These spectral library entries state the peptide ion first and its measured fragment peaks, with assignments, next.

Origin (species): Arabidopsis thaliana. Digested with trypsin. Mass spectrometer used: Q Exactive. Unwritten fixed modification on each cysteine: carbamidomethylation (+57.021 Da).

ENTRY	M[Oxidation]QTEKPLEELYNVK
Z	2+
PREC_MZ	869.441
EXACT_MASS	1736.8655
m/z,relative abundance,ion
360.223,11,y3
377.149,7,b3
469.222,4,
506.180,6,
523.293,9,y4
551.761,12,b9^2
582.312,4,internal PLEEL
594.301,3,
608.298,10,b10^2
616.855,5,y10^2
636.371,5,y5
689.831,6,b11^2
710.407,3,
717.407,4,
717.850,3,
731.897,7,y12^2
746.364,8,
765.416,3,y6
773.422,3,
787.400,2,y13-NH3^2
796.400,2,b13^2
828.448,6,
833.487,8,
837.447,47,precursor-CH4SO^2
844.453,6,
845.482,3,
851.454,19,
860.438,17,precursor-H2O^2
876.422,3,
958.491,6,
960.502,11,
1007.549,5,y8
1027.474,6,
1089.550,21,
1104.598,100,y9
1188.606,6,
1215.604,15,b10
1232.696,24,y10
1275.644,11,
1361.729,16,y11
1462.781,29,y12
1491.716,26,
Match confidence: 99%